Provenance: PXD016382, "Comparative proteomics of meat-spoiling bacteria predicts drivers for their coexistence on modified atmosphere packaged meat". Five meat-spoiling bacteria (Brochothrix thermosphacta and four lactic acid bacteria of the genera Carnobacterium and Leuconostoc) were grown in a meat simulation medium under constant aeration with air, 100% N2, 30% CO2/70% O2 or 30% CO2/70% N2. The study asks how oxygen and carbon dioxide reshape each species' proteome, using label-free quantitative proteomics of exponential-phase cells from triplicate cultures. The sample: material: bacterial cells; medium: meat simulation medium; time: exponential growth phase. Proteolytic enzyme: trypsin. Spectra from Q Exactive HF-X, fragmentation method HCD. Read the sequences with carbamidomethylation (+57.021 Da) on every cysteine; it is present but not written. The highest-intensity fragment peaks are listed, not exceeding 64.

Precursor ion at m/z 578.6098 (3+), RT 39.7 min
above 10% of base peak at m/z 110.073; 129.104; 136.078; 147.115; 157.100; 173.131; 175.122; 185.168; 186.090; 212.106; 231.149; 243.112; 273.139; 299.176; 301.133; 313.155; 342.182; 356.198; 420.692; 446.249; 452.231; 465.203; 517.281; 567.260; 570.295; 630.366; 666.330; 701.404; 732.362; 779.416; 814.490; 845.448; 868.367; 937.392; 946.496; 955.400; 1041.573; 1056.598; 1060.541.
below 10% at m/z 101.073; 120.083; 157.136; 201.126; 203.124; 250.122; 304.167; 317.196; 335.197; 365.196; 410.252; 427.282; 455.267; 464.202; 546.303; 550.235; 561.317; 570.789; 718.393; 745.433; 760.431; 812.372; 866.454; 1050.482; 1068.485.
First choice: LNHEGN(-nh3)GYSLVDYNR, probability 65%; alternatively LN(-nh3)HEGNGYSLVDYNR, probability 5%
Same sequence; the site is what is uncertain.
Measured neutral mass: 1732.808 Da
Annotation, assuming the first: 175.122 [y(1)], 452.231 [y(3)], 567.260 [y(4)], 666.330 [y(5)], 779.416 [y(6)], 866.454 [y(7)], 365.196 [b(3)], 868.367 [b(8)], 955.400 [b(9)], 1068.485 [b(10)], 550.235 [y(4)-NH3], 937.392 [b(9)-H2O], 1050.482 [b(10)-H2O], 110.073 [imm(H)], 136.078 [imm(Y)]